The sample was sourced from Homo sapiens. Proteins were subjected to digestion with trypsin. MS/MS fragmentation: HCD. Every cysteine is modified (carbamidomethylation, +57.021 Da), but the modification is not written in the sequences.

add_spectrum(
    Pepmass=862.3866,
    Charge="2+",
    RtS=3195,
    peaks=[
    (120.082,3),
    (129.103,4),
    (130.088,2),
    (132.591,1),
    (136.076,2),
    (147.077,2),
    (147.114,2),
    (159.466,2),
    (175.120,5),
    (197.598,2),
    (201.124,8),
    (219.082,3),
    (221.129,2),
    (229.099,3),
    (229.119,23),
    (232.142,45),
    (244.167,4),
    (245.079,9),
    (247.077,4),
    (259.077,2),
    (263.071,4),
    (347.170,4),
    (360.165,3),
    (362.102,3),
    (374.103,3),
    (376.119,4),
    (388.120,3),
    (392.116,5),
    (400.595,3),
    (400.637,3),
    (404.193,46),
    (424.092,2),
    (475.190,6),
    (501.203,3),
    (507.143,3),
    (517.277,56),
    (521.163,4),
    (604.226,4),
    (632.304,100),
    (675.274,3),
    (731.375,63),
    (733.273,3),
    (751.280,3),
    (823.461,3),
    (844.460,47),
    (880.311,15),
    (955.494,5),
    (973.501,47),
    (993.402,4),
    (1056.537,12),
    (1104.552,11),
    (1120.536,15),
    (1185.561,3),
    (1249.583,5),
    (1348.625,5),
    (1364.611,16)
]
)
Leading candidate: LDMDEM[Oxidation]ELVDLGDGR (99%)
Molecular formula: C69H114N18O29S2
Bonds covered: 13 of 14
From protein: Spermatogenesis-associated protein 13 (SPATA13, Q96N96)
Species: Homo sapiens
Precursor neutral mass: 1722.759 Da
Annotation: [(175.120, "y1+"), (232.142, "y2+"), (347.170, "y3+"), (404.193, "y4+"), (517.277, "y5+"), (632.304, "y6+"), (731.375, "y7+"), (844.460, "y8+"), (973.501, "y9+"), (1120.536, "y10+"), (1249.583, "y11+"), (1364.611, "y12+"), (229.119, "b2+"), (360.165, "b3+"), (475.190, "b4+"), (880.311, "b7+"), (993.402, "b8+"), (955.494, "y9-H2O+"), (1056.537, "y10-CH4SO+"), (201.124, "a2+"), (219.082, "DM-CO internal"), (245.079, "DE internal"), (247.077, "DM internal"), (362.102, "DMD internal"), (374.103, "DEM[Oxidation]-H2O internal"), (376.119, "MDE internal"), (392.116, "DEM[Oxidation] internal"), (521.163, "DEM[Oxidation]E internal")]